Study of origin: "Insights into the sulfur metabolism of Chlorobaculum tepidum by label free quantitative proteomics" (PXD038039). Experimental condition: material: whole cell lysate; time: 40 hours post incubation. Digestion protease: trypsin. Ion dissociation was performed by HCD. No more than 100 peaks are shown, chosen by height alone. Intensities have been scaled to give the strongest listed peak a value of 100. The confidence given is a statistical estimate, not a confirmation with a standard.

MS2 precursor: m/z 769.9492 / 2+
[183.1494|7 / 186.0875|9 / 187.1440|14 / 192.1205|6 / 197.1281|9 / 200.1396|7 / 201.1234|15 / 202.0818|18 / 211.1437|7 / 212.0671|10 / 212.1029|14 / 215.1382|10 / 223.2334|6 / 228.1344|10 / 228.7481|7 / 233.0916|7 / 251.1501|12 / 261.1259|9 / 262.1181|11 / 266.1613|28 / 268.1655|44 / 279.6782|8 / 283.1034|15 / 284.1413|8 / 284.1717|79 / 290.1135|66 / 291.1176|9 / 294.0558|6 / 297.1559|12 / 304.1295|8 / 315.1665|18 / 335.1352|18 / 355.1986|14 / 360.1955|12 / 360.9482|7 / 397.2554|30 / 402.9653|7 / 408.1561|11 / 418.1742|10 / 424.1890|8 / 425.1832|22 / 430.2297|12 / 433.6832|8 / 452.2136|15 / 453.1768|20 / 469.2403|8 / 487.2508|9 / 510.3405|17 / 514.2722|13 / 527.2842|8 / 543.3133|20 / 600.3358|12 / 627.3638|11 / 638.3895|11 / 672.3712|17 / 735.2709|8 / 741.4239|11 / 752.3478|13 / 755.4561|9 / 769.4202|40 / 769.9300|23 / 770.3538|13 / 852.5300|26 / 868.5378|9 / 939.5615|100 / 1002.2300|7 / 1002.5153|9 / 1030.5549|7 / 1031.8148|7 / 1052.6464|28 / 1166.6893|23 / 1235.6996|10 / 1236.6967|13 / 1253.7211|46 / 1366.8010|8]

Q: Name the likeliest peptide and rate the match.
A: ATLSNLSTQLLIHK 99%

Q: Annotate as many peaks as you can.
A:
  187.1440 internal TL-CO
  197.1281 internal TL-H2O
  200.1396 internal NL-CO
  201.1234 internal LS
  202.0818 internal SN
  215.1382 internal TL
  228.1344 internal NL
  251.1501 internal IH
  266.1613 y2-H2O
  268.1655 b3-H2O
  284.1717 y2
  297.1559 internal LSN-H2O
  315.1665 internal LSN
  355.1986 b4-H2O
  397.2554 y3
  430.2297 internal LSTQ
  469.2403 b5-H2O
  487.2508 b5
  510.3405 y4
  600.3358 b6
  627.3638 y11++
  852.5300 y7
  939.5615 y8
  1052.6464 y9
  1166.6893 y10
  1235.6996 y11-H2O
  1236.6967 y11-NH3
  1253.7211 y11
  1366.8010 y12